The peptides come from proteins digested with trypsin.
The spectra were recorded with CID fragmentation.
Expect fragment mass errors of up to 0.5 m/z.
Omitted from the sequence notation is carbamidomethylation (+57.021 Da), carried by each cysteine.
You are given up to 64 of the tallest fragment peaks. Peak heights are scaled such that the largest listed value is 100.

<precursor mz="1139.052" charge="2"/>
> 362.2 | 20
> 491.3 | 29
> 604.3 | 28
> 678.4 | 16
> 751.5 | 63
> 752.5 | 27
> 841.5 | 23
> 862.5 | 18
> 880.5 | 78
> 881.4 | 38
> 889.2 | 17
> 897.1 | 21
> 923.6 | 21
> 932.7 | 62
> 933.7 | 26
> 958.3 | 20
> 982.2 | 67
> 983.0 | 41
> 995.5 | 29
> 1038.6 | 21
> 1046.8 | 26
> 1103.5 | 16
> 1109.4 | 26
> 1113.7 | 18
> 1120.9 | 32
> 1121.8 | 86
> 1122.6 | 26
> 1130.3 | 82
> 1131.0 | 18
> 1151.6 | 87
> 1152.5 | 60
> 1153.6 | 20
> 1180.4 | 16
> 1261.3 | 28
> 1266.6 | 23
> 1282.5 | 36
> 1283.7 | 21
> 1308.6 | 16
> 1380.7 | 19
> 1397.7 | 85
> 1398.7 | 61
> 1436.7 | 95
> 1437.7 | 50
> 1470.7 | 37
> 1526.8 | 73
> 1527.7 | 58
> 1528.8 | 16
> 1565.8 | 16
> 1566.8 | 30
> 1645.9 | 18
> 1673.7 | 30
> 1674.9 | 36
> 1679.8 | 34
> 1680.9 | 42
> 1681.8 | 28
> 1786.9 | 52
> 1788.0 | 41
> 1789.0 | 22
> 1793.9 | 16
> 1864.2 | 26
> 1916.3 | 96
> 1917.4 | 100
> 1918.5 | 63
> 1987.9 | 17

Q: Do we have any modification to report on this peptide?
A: Nope.

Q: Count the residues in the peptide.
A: 20 amino acid residues.

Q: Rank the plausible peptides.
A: ANEVALNEGLDRDEFLESQK, probability 0.99

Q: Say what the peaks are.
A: 362.2 y3 | 491.3 y4 | 604.3 y5 | 751.5 y6 | 752.5 y6 13C | 841.5 b8 | 862.5 y7-H2O | 880.5 y7 | 881.4 y7 13C | 897.1 y15++ | 923.6 y16-H2O++ | 932.7 y16++ | 982.2 y17++ | 995.5 y8 | 1046.8 y18++ | 1103.5 y19++ | 1130.3 p-H2O++ | 1151.6 y9 | 1152.5 y9 13C | 1266.6 y10 | 1380.7 b13-NH3 | 1397.7 b13 | 1398.7 b13 13C | 1436.7 y12 | 1437.7 y12 13C | 1526.8 b14 | 1527.7 b14 13C | 1565.8 y13 | 1673.7 b15 | 1674.9 b15 13C | 1679.8 y14 | 1680.9 y14 13C | 1786.9 b16 | 1788.0 b16 13C